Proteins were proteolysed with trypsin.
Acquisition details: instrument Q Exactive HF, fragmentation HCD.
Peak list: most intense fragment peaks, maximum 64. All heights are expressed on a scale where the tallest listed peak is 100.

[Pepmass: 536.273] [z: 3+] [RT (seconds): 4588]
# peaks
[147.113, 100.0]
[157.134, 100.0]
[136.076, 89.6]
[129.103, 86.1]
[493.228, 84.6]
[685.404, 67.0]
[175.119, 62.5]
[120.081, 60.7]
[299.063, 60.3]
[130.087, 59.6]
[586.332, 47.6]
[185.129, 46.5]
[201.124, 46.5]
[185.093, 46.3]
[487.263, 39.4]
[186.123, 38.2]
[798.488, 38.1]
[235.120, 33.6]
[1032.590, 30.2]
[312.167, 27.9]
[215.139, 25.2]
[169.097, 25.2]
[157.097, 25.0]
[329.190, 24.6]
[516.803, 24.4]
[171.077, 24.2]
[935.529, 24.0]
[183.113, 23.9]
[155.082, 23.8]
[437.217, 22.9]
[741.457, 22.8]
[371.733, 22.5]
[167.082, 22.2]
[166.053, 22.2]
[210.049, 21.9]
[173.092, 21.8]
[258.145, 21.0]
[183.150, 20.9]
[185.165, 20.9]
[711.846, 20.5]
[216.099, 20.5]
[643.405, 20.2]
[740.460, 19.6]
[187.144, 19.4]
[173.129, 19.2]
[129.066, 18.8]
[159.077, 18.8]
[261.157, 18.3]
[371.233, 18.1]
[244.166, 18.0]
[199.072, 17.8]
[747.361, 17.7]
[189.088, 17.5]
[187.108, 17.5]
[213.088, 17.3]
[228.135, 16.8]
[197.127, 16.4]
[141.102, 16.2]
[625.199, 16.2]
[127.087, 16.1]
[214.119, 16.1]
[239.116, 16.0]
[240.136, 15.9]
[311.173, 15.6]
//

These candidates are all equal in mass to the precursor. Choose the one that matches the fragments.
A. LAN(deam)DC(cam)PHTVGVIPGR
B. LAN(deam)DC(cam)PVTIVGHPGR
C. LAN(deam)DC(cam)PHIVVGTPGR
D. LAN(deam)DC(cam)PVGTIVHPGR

LAN(deam)DC(cam)PHIVVGTPGR, candidate C. The matched b and y ions number 9 for A, 8 for B, 12 for C and 8 for D.

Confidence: high, 95%
Identified fragments: {"a2": 157.13, "y1": 175.12, "b2": 185.13, "internal-VGT-H2O": 240.14, "internal-VGT": 258.15, "y3-NH3": 312.17, "y3": 329.19, "y5": 487.26, "y10 2+": 516.80, "y6": 586.33, "y7": 685.40, "y13 2+": 711.85, "y14 2+": 747.36, "y8": 798.49, "y9": 935.53, "y10": 1032.59}